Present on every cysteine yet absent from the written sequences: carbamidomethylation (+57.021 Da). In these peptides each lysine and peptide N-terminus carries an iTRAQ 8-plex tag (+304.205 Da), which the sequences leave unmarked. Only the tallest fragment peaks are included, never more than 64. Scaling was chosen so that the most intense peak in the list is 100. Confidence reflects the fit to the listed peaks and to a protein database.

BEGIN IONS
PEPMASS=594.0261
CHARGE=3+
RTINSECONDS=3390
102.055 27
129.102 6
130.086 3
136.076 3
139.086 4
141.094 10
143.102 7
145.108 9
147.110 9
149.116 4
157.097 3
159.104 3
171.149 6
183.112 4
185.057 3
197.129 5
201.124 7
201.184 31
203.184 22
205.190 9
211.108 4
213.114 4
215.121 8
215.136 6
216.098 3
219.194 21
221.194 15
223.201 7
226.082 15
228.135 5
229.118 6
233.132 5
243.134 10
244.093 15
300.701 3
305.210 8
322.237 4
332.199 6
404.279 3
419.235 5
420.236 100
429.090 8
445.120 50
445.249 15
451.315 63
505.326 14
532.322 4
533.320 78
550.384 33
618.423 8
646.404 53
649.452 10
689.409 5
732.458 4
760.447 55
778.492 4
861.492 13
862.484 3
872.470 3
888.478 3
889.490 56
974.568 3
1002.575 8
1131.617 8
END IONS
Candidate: DLLNELEVVK, probability 99%
Formula: C66[13C]14H138N18[15N]2O24; Monoisotopic mass: 1779.0603 Da; Precursor error: -2.2 ppm; Intensity explained: 66%; Bonds covered: 9 of 9; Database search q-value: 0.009; Precursor neutral mass: 1779.056 Da; Residues the ladder does not order: none
Peaks accounted for: 420.236 (b1), 533.320 (b2), 451.315 (y1), 889.490 (b5), 760.447 (b4), 646.404 (b3), 550.384 (y2), 102.055 (Imm-E), 226.082 (internal-NE-H2O), 244.093 (internal-NE), 505.326 (a2), 861.492 (a5), 649.452 (y3), 243.134 (internal-EL), 1131.617 (b7), 1002.575 (b6), 305.210 (cleaved tag), 201.124 (internal-EV-CO), 229.118 (internal-EV), 215.136 (internal-EL-CO), 228.135 (internal-LN), 778.492 (y4), 732.458 (a4), 211.108 (internal-EV-H2O), 216.098 (internal-NE-CO), 872.470 (b5-NH3), 974.568 (a6), 862.484 (a5 isotope)

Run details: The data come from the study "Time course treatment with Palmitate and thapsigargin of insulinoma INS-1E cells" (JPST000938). Species sampled: Rattus rattus. The sample: material: INS-1E insulinoma cells; strain: INS-1E. Protease: trypsin. Acquired on LTQ Orbitrap Velos with HCD.